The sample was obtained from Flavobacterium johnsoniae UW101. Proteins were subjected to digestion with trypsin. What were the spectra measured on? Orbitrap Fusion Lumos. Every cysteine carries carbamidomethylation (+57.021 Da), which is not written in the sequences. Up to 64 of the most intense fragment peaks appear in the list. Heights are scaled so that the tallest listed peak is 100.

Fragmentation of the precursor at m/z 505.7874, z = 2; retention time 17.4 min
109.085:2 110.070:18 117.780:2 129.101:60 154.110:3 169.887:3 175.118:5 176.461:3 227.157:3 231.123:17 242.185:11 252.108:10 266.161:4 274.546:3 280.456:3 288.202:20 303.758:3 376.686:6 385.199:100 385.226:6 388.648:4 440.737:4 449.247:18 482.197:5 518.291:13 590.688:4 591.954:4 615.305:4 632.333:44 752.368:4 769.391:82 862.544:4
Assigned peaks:
- y1 +R, 175.118
- y2 +L, 288.202
- y4 +TE, 518.291
- y5 +N, 632.333
- y6 +H, 769.391
- y6(2+), 385.199
- y7(2+) +K, 449.247
- b2 +IK, 242.185
- y5-NH3, 615.305
- y6-NH3, 752.368
- y6-NH3(2+), 376.686
- y7-NH3(2+), 440.737
- internal-HN, 252.108
- internal-KH, 266.161
- internal-HNTE, 482.197
- H immonium, 110.070
Top hit: IKHNTELR - very strong, 99%
Modifications: none
Molecular formula: C43H75N15O13
Monoisotopic mass: 1009.5669 Da
Bond coverage: 6 of 7
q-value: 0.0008
From protein: Response regulator receiver protein (Fjoh_3526, A5FE22)
Observed mass: 1009.560 Da